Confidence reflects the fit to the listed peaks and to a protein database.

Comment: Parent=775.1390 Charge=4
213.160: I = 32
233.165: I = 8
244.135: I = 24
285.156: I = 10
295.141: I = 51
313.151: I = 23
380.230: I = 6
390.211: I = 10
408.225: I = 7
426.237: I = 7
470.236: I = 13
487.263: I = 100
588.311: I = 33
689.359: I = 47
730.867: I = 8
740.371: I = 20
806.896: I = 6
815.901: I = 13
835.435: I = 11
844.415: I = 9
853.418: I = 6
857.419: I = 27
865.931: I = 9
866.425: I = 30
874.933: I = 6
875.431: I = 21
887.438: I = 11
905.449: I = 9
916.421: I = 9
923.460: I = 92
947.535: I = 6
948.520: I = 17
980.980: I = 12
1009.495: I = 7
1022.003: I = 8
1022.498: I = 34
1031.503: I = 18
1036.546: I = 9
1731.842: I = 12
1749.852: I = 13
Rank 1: VILN(+0.98)DAAHLPHDYSTTPGGTLFSTTPGGTR - likely
Measured neutral mass: 3096.527 Da
Peak labels: 487.26 = y5; 923.46 = y9; 689.36 = y7; 1022.50 = b20-H2O²⁺; 588.31 = y6; 213.16 = b2; 866.43 = b16-H2O²⁺; 244.14 = y5²⁺; 313.15 = TPGG internal; 875.43 = b16²⁺; 1031.50 = b20²⁺; 948.52 = b9; 815.90 = b15-H2O²⁺; 1749.85 = b16; 470.24 = y5-NH3; 980.98 = b19²⁺; 1731.84 = b16-H2O; 835.44 = b8; 390.21 = y4; 1036.55 = y10; 905.45 = y9-H2O; 730.87 = b13²⁺; 426.24 = PGGTL internal

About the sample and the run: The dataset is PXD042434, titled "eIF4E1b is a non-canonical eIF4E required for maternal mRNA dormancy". Organism: Danio rerio. The peptides result from digestion with trypsin. Fragmentation technique: HCD.